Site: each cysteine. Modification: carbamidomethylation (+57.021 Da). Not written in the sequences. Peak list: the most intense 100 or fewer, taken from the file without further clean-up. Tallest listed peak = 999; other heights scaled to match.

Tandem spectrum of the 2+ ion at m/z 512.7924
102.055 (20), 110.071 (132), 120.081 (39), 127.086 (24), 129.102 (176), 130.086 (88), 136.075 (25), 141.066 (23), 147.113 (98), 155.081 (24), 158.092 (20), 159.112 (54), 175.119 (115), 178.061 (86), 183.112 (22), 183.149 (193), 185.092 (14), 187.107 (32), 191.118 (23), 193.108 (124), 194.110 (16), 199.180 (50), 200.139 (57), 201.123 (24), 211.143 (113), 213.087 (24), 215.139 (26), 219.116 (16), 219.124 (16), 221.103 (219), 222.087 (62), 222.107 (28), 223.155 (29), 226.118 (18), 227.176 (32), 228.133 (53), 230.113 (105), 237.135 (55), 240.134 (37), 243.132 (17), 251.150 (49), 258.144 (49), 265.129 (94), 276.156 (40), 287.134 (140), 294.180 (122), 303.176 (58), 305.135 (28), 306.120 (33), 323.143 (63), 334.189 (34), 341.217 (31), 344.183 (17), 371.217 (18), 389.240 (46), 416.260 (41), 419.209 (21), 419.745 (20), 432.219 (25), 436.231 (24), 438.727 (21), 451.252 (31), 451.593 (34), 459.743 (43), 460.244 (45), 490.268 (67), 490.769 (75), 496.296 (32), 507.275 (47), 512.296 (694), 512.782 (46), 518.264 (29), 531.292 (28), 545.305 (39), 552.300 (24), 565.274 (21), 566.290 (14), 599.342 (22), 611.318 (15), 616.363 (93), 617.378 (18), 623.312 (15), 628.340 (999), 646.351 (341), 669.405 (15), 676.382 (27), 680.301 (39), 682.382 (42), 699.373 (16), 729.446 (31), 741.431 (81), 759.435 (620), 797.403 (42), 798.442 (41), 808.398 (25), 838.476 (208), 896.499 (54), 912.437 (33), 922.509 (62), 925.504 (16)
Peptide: VSPLPVEQR
Estimated probability: 99%
Modifications: none; Monoisotopic mass: 1023.5713 Da; Mass error: -1.0 ppm; Bonds covered: 8 of 8; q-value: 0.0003; Measured neutral mass: 1023.570 Da; Order not shown by the fragments: none
Peak assignments:
628.340,y5
838.476,y7
175.119,y1
741.431,y6
303.176,y2
159.112,a2
187.107,b2
531.292,y4
432.219,y3
102.055,immonium E
419.745,y7^2
158.092,y1-NH3
371.217,y6^2
925.504,y8
611.318,y5-NH3
Apparently also in the isolation window: ANHLEDKINIIEK (3+), giving y1 147.113, y2 276.156, b3 323.143, y3 389.240, b4 436.231, b5 565.274, y5 616.363, b6 680.301, y6 729.446, b7 808.398

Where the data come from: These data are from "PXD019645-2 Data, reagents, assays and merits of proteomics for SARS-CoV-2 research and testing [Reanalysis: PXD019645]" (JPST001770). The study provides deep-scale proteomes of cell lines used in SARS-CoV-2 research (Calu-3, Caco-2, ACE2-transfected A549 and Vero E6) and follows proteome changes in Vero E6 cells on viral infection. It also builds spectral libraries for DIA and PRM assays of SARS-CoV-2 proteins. The protease here was trypsin. The instrument used was Orbitrap Fusion Lumos.